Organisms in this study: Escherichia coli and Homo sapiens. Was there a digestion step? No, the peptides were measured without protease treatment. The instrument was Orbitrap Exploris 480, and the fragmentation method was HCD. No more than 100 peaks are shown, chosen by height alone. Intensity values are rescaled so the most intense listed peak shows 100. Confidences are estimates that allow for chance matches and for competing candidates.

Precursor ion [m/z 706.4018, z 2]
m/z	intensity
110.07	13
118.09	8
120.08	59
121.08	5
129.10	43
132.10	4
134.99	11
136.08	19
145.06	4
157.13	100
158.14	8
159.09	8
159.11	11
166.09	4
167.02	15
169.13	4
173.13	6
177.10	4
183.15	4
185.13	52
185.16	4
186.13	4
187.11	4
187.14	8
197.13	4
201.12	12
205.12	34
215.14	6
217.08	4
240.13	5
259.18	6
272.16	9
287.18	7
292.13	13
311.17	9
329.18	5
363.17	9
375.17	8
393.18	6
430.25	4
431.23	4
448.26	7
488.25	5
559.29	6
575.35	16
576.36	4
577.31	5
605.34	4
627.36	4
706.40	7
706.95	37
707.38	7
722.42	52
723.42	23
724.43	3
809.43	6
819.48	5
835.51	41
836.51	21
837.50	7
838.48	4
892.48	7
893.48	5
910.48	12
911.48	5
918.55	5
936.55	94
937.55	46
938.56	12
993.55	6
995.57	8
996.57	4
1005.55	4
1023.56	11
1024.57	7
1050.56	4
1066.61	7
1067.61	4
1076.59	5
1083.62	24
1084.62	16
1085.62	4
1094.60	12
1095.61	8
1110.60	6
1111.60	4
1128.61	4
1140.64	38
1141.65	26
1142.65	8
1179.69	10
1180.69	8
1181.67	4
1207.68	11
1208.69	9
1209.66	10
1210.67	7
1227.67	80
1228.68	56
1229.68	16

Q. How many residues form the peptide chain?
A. 13 residues in total.

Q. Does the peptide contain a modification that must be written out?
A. No reportable modification.

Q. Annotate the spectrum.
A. 118.09 -> y1 +V; 205.12 -> y2 +S; 575.35 -> y5 +RTI; 722.42 -> y6 +F; 835.51 -> y7 +I; 936.55 -> y8 +T; 1083.62 -> y9 +F; 1140.64 -> y10 +G; 1227.67 -> y11 +S; 185.13 -> b2 +AL; 272.16 -> b3 +S; 329.18 -> b4 +G; 993.55 -> b9; 1094.60 -> b10 +T; 1207.68 -> b11 +I; 187.11 -> y2-H2O; 918.55 -> y8-H2O; 1209.66 -> y11-H2O; 605.34 -> y11-H2O++; 311.17 -> b4-H2O; 559.29 -> b6-H2O; 1076.59 -> b10-H2O; 157.13 -> a2; 1066.61 -> a10; 1179.69 -> a11; 706.40 -> precursor++; 145.06 -> internal SG; 173.13 -> internal LS-CO; 187.14 -> internal TI-CO; 197.13 -> internal TI-H2O; 201.12 -> internal LS; 215.14 -> internal TI; 292.13 -> internal SGF; 393.18 -> internal SGFT; 120.08 -> imm(F); 121.08 -> imm(F) isotope; 158.14 -> a2 isotope; 186.13 -> b2 isotope; 576.36 -> y5 isotope; 723.42 -> y6 isotope; 724.43 -> y6 2nd isotope; 836.51 -> y7 isotope; 937.55 -> y8 isotope; 938.56 -> y8 2nd isotope; 1067.61 -> a10 isotope; 1084.62 -> y9 isotope; 1095.61 -> b10 isotope; 1141.65 -> y10 isotope; 1142.65 -> y10 2nd isotope; 1180.69 -> a11 isotope; 1208.69 -> b11 isotope; 1210.67 -> y11-H2O isotope; 1228.68 -> y11 isotope; 1229.68 -> y11 2nd isotope

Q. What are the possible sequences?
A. ALSGFTIFRTISV (very high, 99%)